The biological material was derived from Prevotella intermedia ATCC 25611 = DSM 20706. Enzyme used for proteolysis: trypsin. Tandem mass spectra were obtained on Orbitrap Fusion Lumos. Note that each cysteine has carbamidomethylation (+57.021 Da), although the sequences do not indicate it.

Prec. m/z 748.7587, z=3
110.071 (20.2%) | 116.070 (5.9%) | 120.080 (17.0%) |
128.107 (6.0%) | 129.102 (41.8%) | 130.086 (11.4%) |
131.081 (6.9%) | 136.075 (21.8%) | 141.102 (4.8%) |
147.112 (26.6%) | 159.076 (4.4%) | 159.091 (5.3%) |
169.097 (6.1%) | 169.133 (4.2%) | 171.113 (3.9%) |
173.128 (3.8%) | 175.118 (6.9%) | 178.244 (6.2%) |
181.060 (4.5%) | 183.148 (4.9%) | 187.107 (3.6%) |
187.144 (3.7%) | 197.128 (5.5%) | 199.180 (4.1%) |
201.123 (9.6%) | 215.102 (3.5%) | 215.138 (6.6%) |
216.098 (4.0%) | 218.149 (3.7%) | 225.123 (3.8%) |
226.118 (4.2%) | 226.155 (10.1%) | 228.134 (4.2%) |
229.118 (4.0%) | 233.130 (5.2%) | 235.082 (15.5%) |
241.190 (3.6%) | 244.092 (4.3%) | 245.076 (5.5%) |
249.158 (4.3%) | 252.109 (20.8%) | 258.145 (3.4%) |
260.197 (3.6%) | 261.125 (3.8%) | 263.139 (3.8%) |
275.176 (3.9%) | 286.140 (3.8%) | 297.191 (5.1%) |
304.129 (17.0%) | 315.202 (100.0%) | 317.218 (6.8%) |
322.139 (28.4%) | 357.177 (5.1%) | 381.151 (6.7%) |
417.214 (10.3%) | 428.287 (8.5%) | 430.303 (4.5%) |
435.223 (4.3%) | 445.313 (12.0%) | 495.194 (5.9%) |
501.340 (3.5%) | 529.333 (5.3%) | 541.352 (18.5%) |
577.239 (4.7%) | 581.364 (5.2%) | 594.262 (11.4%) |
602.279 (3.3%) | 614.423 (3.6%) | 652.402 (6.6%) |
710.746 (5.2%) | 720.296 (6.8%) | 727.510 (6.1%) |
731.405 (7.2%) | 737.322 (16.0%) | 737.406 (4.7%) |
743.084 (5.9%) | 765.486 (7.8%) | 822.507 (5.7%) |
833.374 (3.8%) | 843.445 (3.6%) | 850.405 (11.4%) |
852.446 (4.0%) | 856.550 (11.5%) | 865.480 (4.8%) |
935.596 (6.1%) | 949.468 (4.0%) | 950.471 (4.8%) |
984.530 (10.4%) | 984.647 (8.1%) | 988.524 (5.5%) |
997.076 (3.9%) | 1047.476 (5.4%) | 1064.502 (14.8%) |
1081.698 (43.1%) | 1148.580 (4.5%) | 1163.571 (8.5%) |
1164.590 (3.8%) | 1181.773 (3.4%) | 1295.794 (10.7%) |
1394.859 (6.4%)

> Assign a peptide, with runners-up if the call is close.
NHENVE[Methyl]LVDVPKELLALGLK [0.90]

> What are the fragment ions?
1081.70 is y10, 129.10 is y1-H2O, 147.11 is y1, 252.11 is b2, 110.07 is imm(H), 541.35 is y10(2+), 737.32 is b6, 235.08 is b2-NH3, 1064.50 is b9, 856.55 is y8, 594.26 is b5, 850.41 is b7, 130.09 is y1-NH3, 1295.79 is y12, 984.53 is b18-NH3(2+), 1163.57 is b10, 984.65 is y9, 720.30 is b6-NH3, 317.22 is y3, 381.15 is b3, 652.40 is internal PKELLA, 1394.86 is y13, 727.51 is y7, 743.08 is precursor-NH3(3+), 495.19 is b4, 1047.48 is b9-NH3, 710.75 is y19(3+), 581.36 is internal PKELL, 357.18 is internal NVE[Methyl], 950.47 is b8 13C, 577.24 is b5-NH3, 430.30 is y4, 949.47 is b8, 997.08 is y18(2+), 833.37 is b7-NH3, 260.20 is y2, 614.42 is y6, 501.34 is y5